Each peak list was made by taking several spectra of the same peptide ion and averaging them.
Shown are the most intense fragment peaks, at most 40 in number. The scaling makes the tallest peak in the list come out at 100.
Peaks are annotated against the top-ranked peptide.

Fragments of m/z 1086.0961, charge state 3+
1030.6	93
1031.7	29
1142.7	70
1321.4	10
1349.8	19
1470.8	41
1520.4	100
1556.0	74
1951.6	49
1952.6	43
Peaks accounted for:
y10: 1142.7
b16: 1951.6
b22^2: 1349.8
b24^2 +EL: 1470.8
b25^2 +V: 1520.4
b26^2 +A: 1556.0
b16 13C: 1952.6
Likeliest peptide: GLDY(+79.97)DDTDDDDDEEEEYINLNEELVAK
P(correct): 0.20
Not ruled out: GLDYDDT(+79.97)DDDDDEEEEYINLNEELVAK (0.20); GLDYDDTDDDDDEEEEY(+79.97)INLNEELVAK (0.15)
Positional isomers that this scan does not fully resolve.

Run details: The sample was prepared from Plasmodium falciparum. MS2 fragmentation method: CID. Fragments were measured at unit resolution, so match them within 0.5 m/z.